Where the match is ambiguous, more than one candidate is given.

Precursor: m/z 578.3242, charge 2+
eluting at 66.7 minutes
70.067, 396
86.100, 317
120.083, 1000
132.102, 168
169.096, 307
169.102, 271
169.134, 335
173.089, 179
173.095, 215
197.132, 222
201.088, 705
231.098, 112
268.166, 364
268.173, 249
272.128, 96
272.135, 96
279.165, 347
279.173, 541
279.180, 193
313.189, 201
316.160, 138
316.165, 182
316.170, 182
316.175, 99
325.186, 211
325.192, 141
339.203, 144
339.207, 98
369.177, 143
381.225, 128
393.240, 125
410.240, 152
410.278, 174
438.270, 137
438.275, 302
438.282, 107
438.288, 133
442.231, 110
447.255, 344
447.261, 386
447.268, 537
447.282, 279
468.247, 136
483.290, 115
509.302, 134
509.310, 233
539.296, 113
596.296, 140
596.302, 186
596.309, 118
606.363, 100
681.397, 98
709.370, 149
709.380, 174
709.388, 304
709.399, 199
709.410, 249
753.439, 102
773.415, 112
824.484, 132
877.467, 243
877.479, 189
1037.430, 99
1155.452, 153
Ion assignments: P immonium = 70.067, F immonium = 120.083, y1 = 132.102, a2 = 173.095, b2 = 201.088, internal-APV = 268.166, b3 = 272.128, y2 = 279.173, internal-PAF = 316.165, internal-PVAG = 325.186, internal-APVA = 339.203, b4 = 369.177, internal-PVAGL = 438.270, y4 = 447.261, b5 = 468.247, b7 = 596.302, a8 = 681.397, b8 = 709.388, b10 = 877.479
Matches:
  AEAPVAGLPAFL [99%]
Modified residues: none | Formula: C55H86N12O15 | Calculated monoisotopic mass: 1154.6336 Da | Matched intensity: 40% | Stretches of unproven order: A1-E2, A6-G7, P9-A10

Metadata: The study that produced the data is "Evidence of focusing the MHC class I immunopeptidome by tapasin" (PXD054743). The sample derives from Homo sapiens. The study asks whether the peptide-editing chaperone tapasin focuses the MHC class I peptide repertoire toward high-affinity ligands. MHC class I peptides were eluted from 721.220 cells engineered to express tapasin and one of three closely related allomorphs: HLA-B*44:02 (tapasin dependent), HLA-B*44:05 (tapasin independent) or HLA-B*44:05 W147A (tapasin dependent). The peptides of each line were fractionated into pools and analysed by mass spectrometry. Conditions of this sample: strain: LCL 721.220; material: B-lymphoblast cell line; genotype: HLA-B*44:05 with tapasin; extract: MHC class I immunoaffinity purified peptides, acid eluted; fraction: 6. The peptides were measured without protease digestion. Acquisition was done on TripleTOF 5600.